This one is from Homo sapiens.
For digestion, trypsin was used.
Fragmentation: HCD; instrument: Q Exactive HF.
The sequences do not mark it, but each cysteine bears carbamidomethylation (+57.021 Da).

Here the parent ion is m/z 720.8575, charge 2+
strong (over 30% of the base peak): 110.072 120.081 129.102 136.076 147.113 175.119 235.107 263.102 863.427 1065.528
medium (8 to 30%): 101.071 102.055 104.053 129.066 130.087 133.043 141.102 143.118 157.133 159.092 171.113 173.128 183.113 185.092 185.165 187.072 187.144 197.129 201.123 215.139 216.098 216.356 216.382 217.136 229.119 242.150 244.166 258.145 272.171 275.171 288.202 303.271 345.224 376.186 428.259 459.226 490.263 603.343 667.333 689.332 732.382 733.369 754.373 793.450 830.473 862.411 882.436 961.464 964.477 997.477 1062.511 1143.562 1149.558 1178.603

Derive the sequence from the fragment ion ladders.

The precursor appears at m/z 720.8575 with charge 2+; its neutral mass is 1439.700 Da.

y ions: C-terminus first, starting mass water plus a proton (19.018):
y1 147.113: +128.095 = K
y2 275.171: +128.058 = Q
y4 490.263: +215.092 = possibly N + T, or Q + S
y5 603.343: +113.080 = L/I
y6 732.382: +129.039 = E
y7 863.427: +131.045 = M
y8 964.477: +101.050 = T
y9 1065.528: +101.051 = T
y10 1178.603: +113.075 = L/I
Between the last y ion and the whole peptide (MH+): 262.10 = possibly D + F

The b series is read from the N-terminus and starts from a proton (1.007):
b2 263.102: +262.095 = possibly D + F, or M + M
b3 376.186: +113.084 = L/I

That gives [262.095]LTTMEL[215.092]QK; these steps do not settle the rest. Any L could be I.

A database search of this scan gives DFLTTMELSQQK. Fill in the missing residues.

DF accounts for the 262.095 gap (calc. 262.095).
SQ accounts for the 215.092 gap (calc. 215.091).
Total: 1439.697 Da calculated, 1439.700 Da from the precursor.

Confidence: 99%
Marked peaks: 147.113 y1 +K; 275.171 y2 +Q; 490.263 y4 +SQ; 603.343 y5 +L; 732.382 y6 +E; 863.427 y7 +M; 964.477 y8 +T; 1065.528 y9 +T; 1178.603 y10 +L; 263.102 b2 +DF; 376.186 b3 +L; 129.102 y1-H2O; 130.087 y1-NH3; 258.145 y2-NH3; 459.226 b4-H2O; 235.107 a2; 173.128 internal LS-CO; 183.113 internal LS-H2O; 187.144 internal LT-CO; 197.129 internal LT-H2O; 201.123 internal LS; 215.139 internal LT; 216.098 internal SQ; 101.071 imm(Q); 102.055 imm(E); 104.053 imm(M); 120.081 imm(F)